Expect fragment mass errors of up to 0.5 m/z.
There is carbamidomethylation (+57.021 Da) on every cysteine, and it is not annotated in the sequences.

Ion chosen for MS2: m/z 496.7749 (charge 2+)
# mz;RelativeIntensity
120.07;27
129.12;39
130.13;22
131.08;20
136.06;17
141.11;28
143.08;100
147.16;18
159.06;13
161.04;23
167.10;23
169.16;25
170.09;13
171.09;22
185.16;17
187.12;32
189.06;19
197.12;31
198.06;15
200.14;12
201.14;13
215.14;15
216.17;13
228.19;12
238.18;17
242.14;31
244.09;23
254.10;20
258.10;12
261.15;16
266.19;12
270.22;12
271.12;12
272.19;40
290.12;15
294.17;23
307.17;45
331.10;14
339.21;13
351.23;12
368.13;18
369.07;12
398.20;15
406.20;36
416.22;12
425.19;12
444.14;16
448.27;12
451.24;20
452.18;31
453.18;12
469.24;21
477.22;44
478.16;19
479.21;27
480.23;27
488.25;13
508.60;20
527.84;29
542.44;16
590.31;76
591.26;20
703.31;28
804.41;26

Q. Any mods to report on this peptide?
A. None.

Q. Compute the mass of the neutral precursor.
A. Using (m/z − 1.00728) × 2, the mass is 991.535 Da.

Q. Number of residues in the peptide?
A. Residues: 9.

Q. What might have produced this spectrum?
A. {"TSTILAVCK": "99%"}

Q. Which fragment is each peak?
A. y1-18 129.12 | y1 147.16 | a2 161.04 | b2-18 171.09 | b2 189.06 | b3-18 272.19 | b3 290.12 | y2 307.17 | y3 406.20 | y4 477.22 | y4 M+1 478.16 | y5 590.31 | y5 M+1 591.26 | y6 703.31 | y7 804.41

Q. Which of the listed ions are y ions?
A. y1, y2, y3, y4, y5, y6 and y7.